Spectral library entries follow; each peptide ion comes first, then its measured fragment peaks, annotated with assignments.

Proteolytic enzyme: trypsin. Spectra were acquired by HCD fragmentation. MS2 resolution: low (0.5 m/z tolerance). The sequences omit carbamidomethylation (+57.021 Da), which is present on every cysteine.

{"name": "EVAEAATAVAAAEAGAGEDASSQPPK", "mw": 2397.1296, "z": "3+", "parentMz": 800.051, "mass_to_charge": [147.1,156.1,160.0,176.1,178.1,183.1,187.0,201.1,204.2,210.1,211.1,226.2,229.1,244.1,272.2,297.2,298.1,300.2,319.2,341.3,342.2,343.2,372.2,383.2,390.3,411.3,412.1,414.3,421.7,430.2,444.2,448.2,457.2,457.7,472.2,482.2,485.3,493.1,503.4,525.2,526.3,528.3,543.4,556.3,571.2,596.3,614.4,707.4,714.5,715.4,725.4,743.5,782.5,824.5,829.5,842.5,913.5,958.6,1015.6,1016.6,1086.7,1143.7,1144.7,1214.6], "height": [9.2,5.8,6.1,5.8,26.2,9.3,6.2,38.1,14.1,15.8,7.2,7.7,11.0,25.4,12.0,6.0,31.7,8.6,10.2,100.0,15.6,13.1,7.2,7.9,16.0,32.1,5.9,12.1,6.2,5.3,5.3,6.6,17.5,6.5,5.2,11.6,7.7,6.0,5.5,5.9,5.4,5.6,5.7,10.4,5.5,6.0,10.9,8.3,9.9,6.0,11.8,8.7,8.6,5.5,14.5,11.0,5.2,7.9,27.2,10.4,7.2,20.4,15.2,13.2], "ion": ["y1","","","","","","","a2","","","","y2-H2O","b2","y2","a3","","","b3","","y3","","","","","","b4-H2O","b4-H2O isotope","","","","","","b10^2+","","","b5-H2O","","","","","","","","y5","b6","","","","y7","","b8-H2O","b8 or y16^2+","","b9-H2O","y8","b9","b10","y9","y10","y10 isotope","y11","y12","y12 isotope","y13"]}
Reliability: 0.99